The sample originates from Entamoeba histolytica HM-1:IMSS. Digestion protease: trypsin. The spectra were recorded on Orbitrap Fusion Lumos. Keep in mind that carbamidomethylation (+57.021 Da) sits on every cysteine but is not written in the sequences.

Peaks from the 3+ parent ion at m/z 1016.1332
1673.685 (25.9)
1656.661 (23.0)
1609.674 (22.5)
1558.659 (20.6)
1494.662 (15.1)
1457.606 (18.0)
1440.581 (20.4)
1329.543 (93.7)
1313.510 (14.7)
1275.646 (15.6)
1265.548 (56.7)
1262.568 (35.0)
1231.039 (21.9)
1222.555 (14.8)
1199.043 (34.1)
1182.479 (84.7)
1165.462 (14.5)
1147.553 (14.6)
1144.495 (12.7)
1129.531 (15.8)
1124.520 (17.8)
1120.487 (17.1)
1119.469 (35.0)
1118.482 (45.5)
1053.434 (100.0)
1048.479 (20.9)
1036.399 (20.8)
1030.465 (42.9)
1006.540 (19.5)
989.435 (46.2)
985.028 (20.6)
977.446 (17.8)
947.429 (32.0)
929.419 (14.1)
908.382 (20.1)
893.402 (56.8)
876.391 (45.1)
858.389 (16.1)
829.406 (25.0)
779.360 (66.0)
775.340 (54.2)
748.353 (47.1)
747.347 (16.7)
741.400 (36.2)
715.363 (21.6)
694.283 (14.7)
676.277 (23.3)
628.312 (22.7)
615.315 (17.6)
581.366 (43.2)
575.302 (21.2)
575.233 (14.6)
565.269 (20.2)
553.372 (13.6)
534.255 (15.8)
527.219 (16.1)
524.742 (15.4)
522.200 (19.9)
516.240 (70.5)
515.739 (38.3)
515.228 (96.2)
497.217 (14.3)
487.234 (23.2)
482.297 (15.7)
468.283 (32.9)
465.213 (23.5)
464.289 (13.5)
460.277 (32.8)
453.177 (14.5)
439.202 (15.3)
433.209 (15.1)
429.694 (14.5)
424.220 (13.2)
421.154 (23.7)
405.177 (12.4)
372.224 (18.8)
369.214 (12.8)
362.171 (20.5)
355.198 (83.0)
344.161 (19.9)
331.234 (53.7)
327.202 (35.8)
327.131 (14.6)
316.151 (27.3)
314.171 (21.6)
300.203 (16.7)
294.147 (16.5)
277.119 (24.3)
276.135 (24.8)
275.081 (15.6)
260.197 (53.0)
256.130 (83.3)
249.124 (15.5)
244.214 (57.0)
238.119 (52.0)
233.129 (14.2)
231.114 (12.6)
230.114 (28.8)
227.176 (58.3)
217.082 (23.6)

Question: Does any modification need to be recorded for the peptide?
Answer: Yes: oxidation on M22.

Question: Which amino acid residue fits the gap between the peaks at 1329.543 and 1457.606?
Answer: The spacing of 128.063 matches glutamine (Q), whose residue mass is 128.059.

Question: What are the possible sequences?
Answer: ILPSAVCPYTATVDTQFECNGM(ox)DEALK - high, 99%

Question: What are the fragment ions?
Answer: 227.176 [b2] | 238.119 [PSA-H2O internal] | 256.130 [PSA internal] | 260.197 [y2] | 314.171 [EAL internal] | 316.151 [TVD internal] | 331.234 [y3] | 344.161 [PYT-H2O internal] | 355.198 [PSAV internal] | 362.171 [PYT internal] | 369.214 [LPSA internal] | 405.177 [QFE internal] | 421.154 [CPY internal] | 433.209 [PYTA internal] | 460.277 [y4] | 464.289 [b5-H2O] | 482.297 [b5] | 515.228 [PSAVC internal] | 522.200 [CPYT internal] | 527.219 [y9(2+)] | 534.255 [PYTAT internal] | 553.372 [a6] | 575.302 [y5] | 581.366 [b6] | 715.363 [y7-CH4SO] | 741.400 [b7] | 779.360 [y7] | 829.406 [y8-CH4SO] | 893.402 [y8] | 989.435 [y9-CH4SO] | 1036.399 [y9-NH3] | 1053.434 [y9] | 1118.482 [y10-CH4SO] | 1144.495 [y20-H2O(2+)] | 1182.479 [y10] | 1265.548 [y11-CH4SO] | 1329.543 [y11] | 1440.581 [y12-NH3] | 1457.606 [y12] | 1494.662 [y13-CH4SO] | 1558.659 [y13] | 1609.674 [y14-CH4SO] | 1656.661 [y14-NH3] | 1673.685 [y14]